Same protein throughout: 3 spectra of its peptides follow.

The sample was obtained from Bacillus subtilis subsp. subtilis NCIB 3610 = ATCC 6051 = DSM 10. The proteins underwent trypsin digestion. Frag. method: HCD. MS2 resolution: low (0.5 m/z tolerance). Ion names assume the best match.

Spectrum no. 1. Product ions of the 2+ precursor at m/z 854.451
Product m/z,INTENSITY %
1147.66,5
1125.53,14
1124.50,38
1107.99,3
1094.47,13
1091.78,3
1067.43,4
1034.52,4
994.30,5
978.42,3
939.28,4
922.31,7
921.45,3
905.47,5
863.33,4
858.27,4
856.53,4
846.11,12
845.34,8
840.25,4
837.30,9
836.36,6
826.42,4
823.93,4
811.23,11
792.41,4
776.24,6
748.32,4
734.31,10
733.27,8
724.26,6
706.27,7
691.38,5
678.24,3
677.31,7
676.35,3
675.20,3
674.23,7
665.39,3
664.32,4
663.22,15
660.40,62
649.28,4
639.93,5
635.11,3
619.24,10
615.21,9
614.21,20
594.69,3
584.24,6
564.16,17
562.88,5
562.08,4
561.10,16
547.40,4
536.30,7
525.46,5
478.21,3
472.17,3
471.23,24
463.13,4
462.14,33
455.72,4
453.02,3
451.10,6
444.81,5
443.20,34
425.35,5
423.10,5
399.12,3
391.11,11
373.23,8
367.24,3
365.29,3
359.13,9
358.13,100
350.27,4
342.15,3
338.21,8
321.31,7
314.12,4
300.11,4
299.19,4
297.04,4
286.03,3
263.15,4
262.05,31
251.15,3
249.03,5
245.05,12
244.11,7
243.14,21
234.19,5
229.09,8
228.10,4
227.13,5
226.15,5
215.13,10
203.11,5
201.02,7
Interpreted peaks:
mz,ion
262.05,y2 +DK
391.11,y3 +E
462.14,y4 +A
561.10,y5 +V
674.23,y6 +L
811.23,y7 +H
1067.43,y9 +QQ
1124.50,y10 +G
619.24,y11²⁺ +I
733.27,y13²⁺ +DI
243.14,b2 +IE
358.13,b3 +D
471.23,b4 +I
584.24,b5 +I
1034.52,b9
1147.66,b10 +L
245.05,y2-NH3
921.45,y8-H2O
215.13,a2
443.20,a4
359.13,b3 isotope
463.13,y4 isotope
472.17,b4 isotope
562.08,y5 isotope
675.20,y6 isotope
1125.53,y10 isotope
Call: IEDIIGQQHLVAEDK (99%)

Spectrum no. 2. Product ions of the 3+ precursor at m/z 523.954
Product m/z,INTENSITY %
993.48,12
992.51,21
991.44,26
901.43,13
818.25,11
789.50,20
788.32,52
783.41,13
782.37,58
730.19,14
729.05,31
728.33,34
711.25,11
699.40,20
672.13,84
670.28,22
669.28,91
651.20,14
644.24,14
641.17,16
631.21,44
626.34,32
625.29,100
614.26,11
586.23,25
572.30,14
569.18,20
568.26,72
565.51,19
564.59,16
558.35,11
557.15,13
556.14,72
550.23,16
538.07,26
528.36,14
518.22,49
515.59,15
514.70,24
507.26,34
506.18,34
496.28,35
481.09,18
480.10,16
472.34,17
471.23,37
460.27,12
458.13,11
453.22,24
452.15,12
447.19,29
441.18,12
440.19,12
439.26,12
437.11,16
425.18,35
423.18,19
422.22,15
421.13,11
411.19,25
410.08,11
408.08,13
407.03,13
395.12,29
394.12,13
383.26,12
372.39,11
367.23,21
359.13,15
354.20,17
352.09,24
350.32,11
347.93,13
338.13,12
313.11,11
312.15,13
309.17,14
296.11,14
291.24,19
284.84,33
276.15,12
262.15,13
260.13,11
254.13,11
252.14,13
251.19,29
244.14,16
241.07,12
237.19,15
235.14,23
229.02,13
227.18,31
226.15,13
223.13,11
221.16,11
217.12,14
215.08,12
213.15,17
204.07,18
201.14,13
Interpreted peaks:
mz,ion
204.07,y2 +GK
471.23,y5 +PGI
568.26,y6 +P
284.84,y6²⁺
625.29,y7 +G
788.32,y8 +Y
901.43,y9 +L
251.19,b2 +HL
338.13,b3 +S
425.18,b4 +S
556.14,b5 +M
669.28,b6 +I
782.37,b7 +L
453.22,y5-H2O
223.13,a2
550.23,b10²⁺ or y6-H2O
518.22,prec-H2O³⁺
557.15,b5 isotope
569.18,y6 isotope
626.34,y7 isotope
670.28,b6 isotope
783.41,b7 isotope
789.50,y8 isotope
Call: HLSSMILYGPPGIGK (99%)

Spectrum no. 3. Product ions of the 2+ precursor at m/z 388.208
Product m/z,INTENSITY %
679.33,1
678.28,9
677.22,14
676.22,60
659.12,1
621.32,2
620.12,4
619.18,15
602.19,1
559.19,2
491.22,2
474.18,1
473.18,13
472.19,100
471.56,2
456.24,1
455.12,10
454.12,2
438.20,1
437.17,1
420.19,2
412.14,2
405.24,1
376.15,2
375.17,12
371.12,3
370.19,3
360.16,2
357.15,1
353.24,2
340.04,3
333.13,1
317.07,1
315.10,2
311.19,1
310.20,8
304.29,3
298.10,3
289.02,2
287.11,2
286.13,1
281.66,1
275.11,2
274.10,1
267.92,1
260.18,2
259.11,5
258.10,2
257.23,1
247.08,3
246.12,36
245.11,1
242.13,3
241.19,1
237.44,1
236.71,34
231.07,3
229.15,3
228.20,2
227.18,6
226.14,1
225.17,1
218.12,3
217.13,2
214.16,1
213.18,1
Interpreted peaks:
mz,ion
246.12,y2 +AR
375.17,y3 +E
472.19,y4 +P
236.71,y4²⁺
619.18,y5 +F
310.20,y5²⁺
676.22,y6 +G
304.29,b3 +VGF
229.15,y2-NH3
455.12,y4-NH3
376.15,y3 isotope
456.24,y4-NH3 isotope
473.18,y4 isotope
620.12,y5 isotope
677.22,y6 isotope
Call: VGFPEAR (99%)

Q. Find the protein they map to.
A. Replication-associated recombination protein A (rarA, O34528).

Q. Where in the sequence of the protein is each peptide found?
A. IEDIIGQQHLVAEDK (13-27), HLSSMILYGPPGIGK (37-51), VGFPEAR (307-313).

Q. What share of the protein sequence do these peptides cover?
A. The coverage comes to 37 of 421 residues, or 9%.